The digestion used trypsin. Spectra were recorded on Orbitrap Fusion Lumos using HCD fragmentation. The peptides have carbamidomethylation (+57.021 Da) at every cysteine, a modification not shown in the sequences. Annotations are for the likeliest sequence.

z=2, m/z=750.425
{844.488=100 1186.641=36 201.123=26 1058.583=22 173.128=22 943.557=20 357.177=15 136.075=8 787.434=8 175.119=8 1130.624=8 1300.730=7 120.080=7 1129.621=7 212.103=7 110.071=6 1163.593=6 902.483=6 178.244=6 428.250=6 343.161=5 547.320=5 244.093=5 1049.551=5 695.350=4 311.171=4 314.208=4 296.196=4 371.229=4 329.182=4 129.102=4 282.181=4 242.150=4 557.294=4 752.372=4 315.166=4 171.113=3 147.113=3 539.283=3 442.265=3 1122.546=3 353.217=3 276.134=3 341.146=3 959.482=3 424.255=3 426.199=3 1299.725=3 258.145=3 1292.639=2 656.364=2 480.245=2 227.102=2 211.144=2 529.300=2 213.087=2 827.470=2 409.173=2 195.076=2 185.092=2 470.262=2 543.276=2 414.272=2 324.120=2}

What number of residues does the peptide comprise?
15 residues.

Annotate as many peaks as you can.
171.113 internal-IG | 173.128 a2 | 175.119 y1 | 185.092 internal-PS | 201.123 b2 | 242.150 internal-IGA | 244.093 internal-GAD | 296.196 b3-H2O | 314.208 b3 | 343.161 internal-GADV | 353.217 b4-H2O | 357.177 internal-IGAD | 371.229 b4 | 414.272 a5 | 424.255 b5-H2O | 442.265 b5 | 529.300 a6 | 539.283 b6-H2O | 547.320 y5 | 557.294 b6 | 656.364 b7 | 844.488 y8 | 943.557 y9 | 1058.583 y10 | 1129.621 y11 | 1130.624 y11 13C | 1186.641 y12 | 1299.725 y13

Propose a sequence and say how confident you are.
SLIGADVPSITTGLR
Conf.: 0.99
Alternative assignments: -

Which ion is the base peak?
The identity of the m/z 844.488 peak is y8: the last 8 residues (PSITTGLR), charge 1+.

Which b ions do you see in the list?
b2, b3, b4, b5, b6 and b7.

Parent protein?
M20/M25/M40 family peptidase (PIOMA14_I_1925, A0A0T7AN73), residues 181 to 195; the same sequence is also encoded elsewhere (other genes: 5).